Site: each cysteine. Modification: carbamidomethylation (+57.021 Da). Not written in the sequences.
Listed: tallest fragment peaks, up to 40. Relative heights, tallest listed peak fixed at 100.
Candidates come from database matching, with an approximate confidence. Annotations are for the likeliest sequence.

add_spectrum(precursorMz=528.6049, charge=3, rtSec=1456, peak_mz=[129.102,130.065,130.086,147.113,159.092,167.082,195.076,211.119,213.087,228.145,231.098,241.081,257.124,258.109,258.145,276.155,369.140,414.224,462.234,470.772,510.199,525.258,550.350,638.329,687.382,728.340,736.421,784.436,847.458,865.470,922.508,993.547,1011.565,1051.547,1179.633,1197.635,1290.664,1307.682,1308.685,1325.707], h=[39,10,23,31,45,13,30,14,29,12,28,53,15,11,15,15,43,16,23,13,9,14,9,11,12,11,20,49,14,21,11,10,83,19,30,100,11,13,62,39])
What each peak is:
1011.565,y8+
1308.685,y10-NH3+
241.081,b2-H2O+
784.436,y6+
159.092,W immonium
369.140,b3-H2O+
1325.707,y10+
129.102,y1-H2O+
147.113,y1+
1179.633,y9-H2O+
231.098,a2+
462.234,y3+
130.086,y1-NH3+
414.224,internal WAR
276.155,y2+
258.145,y2-H2O+
470.772,y7++
687.382,y5+
228.145,internal AR
638.329,internal PPKWE
258.109,internal EQ
Leading candidate: EEQWARPPKWEK (99%)
PTMs: none | Chemical formula: C73H106N20O20 | Bond coverage: 8 of 11 | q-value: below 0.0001 | From protein: CRAL-TRIO domain-containing protein (SMACR_03703, A0A8S9A4I2) | Location: 282-293 | Organism: Sordaria macrospora | Neutral mass: 1582.793 Da

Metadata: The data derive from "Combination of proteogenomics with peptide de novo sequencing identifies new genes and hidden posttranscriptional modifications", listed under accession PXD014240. The sample derives from Sordaria macrospora. Sample conditions: strain: R19027 (wild type); genotype: wild type; genome: PRJNA391581; material: mycelium; time: 7 days; medium: BMM liquid medium; method: trypsin digestion, pH 8. Proteins were subjected to digestion with trypsin.